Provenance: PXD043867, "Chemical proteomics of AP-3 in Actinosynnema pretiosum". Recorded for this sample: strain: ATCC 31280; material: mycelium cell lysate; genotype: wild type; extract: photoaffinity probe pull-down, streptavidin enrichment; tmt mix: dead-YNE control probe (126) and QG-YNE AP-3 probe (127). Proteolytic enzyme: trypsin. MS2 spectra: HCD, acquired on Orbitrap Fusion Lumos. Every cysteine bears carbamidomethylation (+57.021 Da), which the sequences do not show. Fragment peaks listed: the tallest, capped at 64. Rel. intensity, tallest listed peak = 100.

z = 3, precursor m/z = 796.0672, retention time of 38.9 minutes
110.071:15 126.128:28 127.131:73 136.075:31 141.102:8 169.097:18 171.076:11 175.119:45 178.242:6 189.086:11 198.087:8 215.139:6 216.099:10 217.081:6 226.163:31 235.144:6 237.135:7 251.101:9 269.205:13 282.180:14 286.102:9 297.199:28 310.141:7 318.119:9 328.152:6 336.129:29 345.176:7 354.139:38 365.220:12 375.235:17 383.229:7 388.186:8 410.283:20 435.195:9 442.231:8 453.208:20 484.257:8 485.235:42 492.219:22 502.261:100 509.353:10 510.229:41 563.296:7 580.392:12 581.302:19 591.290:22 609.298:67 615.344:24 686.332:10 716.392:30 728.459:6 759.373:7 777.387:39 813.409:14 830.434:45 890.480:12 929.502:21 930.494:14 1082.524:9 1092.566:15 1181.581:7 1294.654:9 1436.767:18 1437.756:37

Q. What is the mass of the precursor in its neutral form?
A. Multiplying (m/z − 1.00728) by 3 gives a neutral mass of 2385.180 Da.

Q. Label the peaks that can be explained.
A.
y1 175.119
y4 502.261
y5 615.344
y6 716.392
y7 830.434
y8 929.502
y9 1092.566
b2 217.081
b3 354.139
b4 453.208
b5 510.229
b6 609.298
b8 777.387
y3-NH3 388.186
y4-NH3 485.235
y7-NH3 813.409
b3-H2O 336.129
b4-H2O 435.195
b5-H2O 492.219
b6-H2O 591.290
b8-H2O 759.373
b12-H2O^2 581.302
a2 189.086
int(PA-CO) 141.102
int(PA) 169.097
int(NT-H2O) 198.087
int(LT) 215.139
int(NT) 216.099
int(HV) 237.135
int(PAL) 282.180
int(PTE-H2O) 310.141
int(PTE) 328.152
int(PALT) 383.229
imm(H) 110.071
imm(Y) 136.075

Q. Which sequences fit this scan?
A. ESHVGVPALTSTDYVNTIPTER - 99%

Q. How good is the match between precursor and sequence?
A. Error in ppm: -0.6 (calculated m/z 796.0677).